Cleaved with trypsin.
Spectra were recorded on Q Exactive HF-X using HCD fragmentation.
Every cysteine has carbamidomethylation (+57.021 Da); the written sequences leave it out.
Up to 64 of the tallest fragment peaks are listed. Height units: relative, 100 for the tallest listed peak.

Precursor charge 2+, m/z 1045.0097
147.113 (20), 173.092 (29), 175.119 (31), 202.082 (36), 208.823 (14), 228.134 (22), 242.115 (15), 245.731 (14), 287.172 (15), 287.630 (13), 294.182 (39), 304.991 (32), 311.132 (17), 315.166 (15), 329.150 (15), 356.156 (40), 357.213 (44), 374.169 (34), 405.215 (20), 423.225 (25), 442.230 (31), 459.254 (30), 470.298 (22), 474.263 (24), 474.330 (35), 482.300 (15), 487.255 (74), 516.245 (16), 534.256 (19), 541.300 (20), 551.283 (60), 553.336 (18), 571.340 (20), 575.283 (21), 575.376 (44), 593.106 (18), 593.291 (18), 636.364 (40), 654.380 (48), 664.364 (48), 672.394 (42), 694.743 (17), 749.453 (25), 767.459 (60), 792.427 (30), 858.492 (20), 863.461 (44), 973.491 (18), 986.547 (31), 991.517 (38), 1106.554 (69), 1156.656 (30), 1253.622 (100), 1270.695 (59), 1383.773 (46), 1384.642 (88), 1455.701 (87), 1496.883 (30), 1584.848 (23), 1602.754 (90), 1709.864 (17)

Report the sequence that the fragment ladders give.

The 2+ precursor ion, m/z 1045.0097, has neutral mass 2088.005 Da.

Reading the y ions from the C-terminus, with water plus a proton (19.018) as the start:
y1 147.113: +128.095 = K
y2 294.182: +147.069 = F
y3 423.225: +129.043 = E
y4 551.283: +128.058 = Q
y5 664.364: +113.081 = L/I
y6 792.427: +128.063 = Q
y7 863.461: +71.034 = A
y8 991.517: +128.056 = Q
y9 1106.554: +115.037 = D
y10 1253.622: +147.068 = F
y12 1455.701: +202.079 = a gap consistent with A + M, or T + T
y13 1602.754: +147.053 = F
How far from the last y ion to MH+? 486.26 = a gap of unknown composition

The b-ion series, read from the N-terminus, with a start of 1.007 (one proton):
b2 173.092: +172.085 = a gap consistent with A + T
b4 374.169: +201.077 = a gap consistent with N + S
b5 487.255: +113.086 = L/I

Combined: [gap 172.085][gap 201.077]LF[gap 202.079]FDQAQLQEFK. These steps give only the mass of each gap. Any L could be I.

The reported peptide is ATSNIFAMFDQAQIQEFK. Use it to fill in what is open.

172.085 Da is AT, whose residues add up to 172.085.
201.077 Da is SN, whose residues add up to 201.075.
202.079 Da is AM, whose residues add up to 202.078.
Total: 2087.999 Da calculated, 2088.005 Da from the precursor.

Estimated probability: 0.99
Identified fragments:
147.113	y1
173.092	b2
202.082	int SN
228.134	int NI
242.115	b3-H2O
294.182	y2
315.166	int SNI
356.156	b4-H2O
374.169	b4
405.215	y3-H2O
423.225	y3
459.254	a5
487.255	b5
534.256	y4-NH3
551.283	y4
664.364	y5
792.427	y6
863.461	y7
973.491	y8-H2O
991.517	y8
1106.554	y9
1253.622	y10
1384.642	y11
1455.701	y12
1602.754	y13